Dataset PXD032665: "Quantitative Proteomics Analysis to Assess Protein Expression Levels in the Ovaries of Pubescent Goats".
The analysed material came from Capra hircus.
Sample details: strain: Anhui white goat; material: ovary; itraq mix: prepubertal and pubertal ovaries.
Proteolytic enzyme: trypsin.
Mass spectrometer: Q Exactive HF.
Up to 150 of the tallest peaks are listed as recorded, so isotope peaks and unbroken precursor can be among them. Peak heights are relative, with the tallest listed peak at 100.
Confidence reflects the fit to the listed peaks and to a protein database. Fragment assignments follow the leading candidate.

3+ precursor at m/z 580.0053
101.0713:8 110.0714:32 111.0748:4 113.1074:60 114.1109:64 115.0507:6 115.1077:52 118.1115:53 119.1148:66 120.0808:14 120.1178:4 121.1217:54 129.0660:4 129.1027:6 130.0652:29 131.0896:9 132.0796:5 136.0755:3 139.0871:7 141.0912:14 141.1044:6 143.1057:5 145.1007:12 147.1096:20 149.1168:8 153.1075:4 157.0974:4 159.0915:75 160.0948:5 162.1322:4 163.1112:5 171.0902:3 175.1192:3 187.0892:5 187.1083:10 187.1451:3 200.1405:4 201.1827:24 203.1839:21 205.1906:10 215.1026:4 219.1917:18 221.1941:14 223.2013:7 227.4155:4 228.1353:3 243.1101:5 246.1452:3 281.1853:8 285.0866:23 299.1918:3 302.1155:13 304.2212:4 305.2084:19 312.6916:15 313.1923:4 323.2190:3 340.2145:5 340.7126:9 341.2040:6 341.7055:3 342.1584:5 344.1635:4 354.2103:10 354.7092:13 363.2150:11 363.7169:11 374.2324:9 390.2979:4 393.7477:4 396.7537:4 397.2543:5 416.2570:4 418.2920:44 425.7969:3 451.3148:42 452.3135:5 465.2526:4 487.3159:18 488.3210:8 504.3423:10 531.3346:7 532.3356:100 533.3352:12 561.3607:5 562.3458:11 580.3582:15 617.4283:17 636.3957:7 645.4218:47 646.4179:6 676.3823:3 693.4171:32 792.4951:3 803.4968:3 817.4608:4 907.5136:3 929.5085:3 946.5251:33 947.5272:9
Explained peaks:
imm Q: 101.0713
reporter: 113.1074
reporter: 114.1109
internal GG: 115.0507
reporter: 115.1077
reporter: 118.1115
reporter: 119.1148
reporter: 120.1178
reporter: 121.1217
internal VG-CO: 129.1027
internal VG: 157.0974
imm W: 159.0915
imm W isotope: 160.0948
internal DV-CO: 187.1083
internal NI-CO: 200.1405
internal DV: 215.1026
internal NI: 228.1353
internal GGQ: 243.1101
a1: 390.2979
y5++: 396.7537
b1: 418.2920
y1: 451.3148
a2: 504.3423
b2: 532.3356
b2 isotope: 533.3352
y2-H2O: 561.3607
y2-NH3: 562.3458
a3: 617.4283
y3: 636.3957
b3: 645.4218
y4-NH3: 676.3823
y4: 693.4171
y5: 792.4951
y6: 907.5136
b5-NH3: 929.5085
b5: 946.5251
b5 isotope: 947.5272
Candidates:
* (itraq8)-LNIWDVGGQK(itraq8) [99%]
Modified residues: an iTRAQ 8-plex tag on the N-terminus and an iTRAQ 8-plex tag on K10
Calculated mass: 1737.0035 Da
Precursor mass error: -5.4 ppm
Matched intensity: 61%
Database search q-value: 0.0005
Neutral mass: 1736.994 Da
Order not fixed by the main ion series: G8-Q9